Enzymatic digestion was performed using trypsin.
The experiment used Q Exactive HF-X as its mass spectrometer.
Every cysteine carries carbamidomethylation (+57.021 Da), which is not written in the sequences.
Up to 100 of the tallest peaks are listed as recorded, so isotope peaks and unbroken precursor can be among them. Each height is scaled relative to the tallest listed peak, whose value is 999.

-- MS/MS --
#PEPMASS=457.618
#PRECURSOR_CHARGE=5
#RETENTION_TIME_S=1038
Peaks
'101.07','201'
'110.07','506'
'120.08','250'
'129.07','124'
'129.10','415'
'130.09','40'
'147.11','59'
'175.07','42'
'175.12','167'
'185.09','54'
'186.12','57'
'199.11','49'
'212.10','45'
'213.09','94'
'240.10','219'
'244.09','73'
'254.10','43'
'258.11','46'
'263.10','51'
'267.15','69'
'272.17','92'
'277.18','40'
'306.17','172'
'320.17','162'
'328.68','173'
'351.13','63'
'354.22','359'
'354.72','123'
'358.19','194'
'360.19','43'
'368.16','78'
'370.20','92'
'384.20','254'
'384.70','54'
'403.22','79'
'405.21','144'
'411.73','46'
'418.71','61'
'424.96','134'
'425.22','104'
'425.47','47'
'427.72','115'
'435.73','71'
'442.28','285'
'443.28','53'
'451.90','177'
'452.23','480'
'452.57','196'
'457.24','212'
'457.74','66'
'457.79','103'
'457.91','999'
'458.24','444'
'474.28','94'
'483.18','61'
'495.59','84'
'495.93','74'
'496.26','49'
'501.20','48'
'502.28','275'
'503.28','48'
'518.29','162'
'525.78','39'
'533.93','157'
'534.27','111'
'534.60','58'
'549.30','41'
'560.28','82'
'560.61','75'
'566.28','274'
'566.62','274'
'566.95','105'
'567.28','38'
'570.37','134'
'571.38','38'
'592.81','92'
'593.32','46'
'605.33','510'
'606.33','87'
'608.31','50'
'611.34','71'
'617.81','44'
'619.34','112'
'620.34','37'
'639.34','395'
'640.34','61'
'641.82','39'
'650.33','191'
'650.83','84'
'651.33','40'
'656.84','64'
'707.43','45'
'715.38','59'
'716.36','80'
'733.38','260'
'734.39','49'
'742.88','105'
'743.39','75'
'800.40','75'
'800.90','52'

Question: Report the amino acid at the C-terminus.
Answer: The residue is arginine (R).

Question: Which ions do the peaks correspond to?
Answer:
175.12 → y1 +R
272.17 → y2 +P
442.28 → y4 +GL
570.37 → y5 +K
707.43 → y6 +H
354.22 → y6++
411.73 → y7++ +D
549.30 → y9++ +FQ
592.81 → y10++ +S
650.33 → y11++ +D
742.88 → y13++ +GK
495.59 → y13+++
800.40 → y14++ +D
533.93 → y14+++
566.28 → y15+++ +P
258.11 → b2 +EQ
501.20 → b4 +QD
277.18 → y5-NH3++
403.22 → y7-NH3++
240.10 → b2-H2O
368.16 → b3-H2O
483.18 → b4-H2O
101.07 → immonium Q
110.07 → immonium H
120.08 → immonium F
354.72 → y6++ isotope
443.28 → y4 isotope
495.93 → y13+++ isotope
496.26 → y13+++ 2nd isotope
534.27 → y14+++ isotope
534.60 → y14+++ 2nd isotope
566.62 → y15+++ isotope
566.95 → y15+++ 2nd isotope
567.28 → y15+++ 3rd isotope
571.38 → y5 isotope
593.32 → y10++ isotope
650.83 → y11++ isotope
651.33 → y11++ 2nd isotope
743.39 → y13++ isotope
800.90 → y14++ isotope

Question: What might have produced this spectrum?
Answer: EQQDSPDGKDSFQDHKGLPR (prob. 0.99)
Probable second peptide in the scan: RPTFHQSLTER/3 at m/z 457.91, with y3 405.21, b4 502.28, y4 518.29, y5 605.33, b5 639.34, y6 733.38